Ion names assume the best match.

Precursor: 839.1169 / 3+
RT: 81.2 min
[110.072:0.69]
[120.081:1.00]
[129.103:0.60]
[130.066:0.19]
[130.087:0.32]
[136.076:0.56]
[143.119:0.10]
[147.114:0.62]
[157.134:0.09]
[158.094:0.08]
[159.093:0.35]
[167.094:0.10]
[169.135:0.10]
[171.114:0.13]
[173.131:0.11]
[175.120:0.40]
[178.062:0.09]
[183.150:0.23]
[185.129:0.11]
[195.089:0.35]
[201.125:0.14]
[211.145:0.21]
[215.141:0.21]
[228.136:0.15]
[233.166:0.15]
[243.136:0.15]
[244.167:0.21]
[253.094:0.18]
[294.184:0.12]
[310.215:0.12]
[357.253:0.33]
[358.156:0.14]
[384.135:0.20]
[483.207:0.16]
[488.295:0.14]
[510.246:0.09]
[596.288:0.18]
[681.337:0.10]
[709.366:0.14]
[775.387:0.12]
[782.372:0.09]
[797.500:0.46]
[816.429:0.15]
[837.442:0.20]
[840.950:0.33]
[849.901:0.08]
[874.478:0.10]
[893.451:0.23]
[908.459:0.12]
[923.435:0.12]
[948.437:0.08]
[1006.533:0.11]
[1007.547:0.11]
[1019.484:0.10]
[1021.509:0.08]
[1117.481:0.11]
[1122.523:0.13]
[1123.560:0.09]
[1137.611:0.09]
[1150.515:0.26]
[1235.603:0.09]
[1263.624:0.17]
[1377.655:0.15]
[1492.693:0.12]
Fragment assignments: y1-H2O at 129.103 | y1-NH3 at 130.087 | Imm-Y at 136.076 | y1 at 147.114 | a2 at 215.141 | b2 at 243.136 | y5++ at 294.184 | int PLV at 310.215 | y3 at 357.253 | y4 at 488.295 | b8++ at 510.246 | y7 at 797.500 | b15++ at 908.459 | b8 at 1019.484 | b9 at 1150.515 | b10 at 1263.624
Top candidate: IEDEYRVNMILDNLPLVMPIK, probability 0.75; alternatively IEDEYRVNMILDNIPLVMPIK, probability 0.20

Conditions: Proteins were subjected to digestion with trypsin. How were the ions fragmented? By HCD.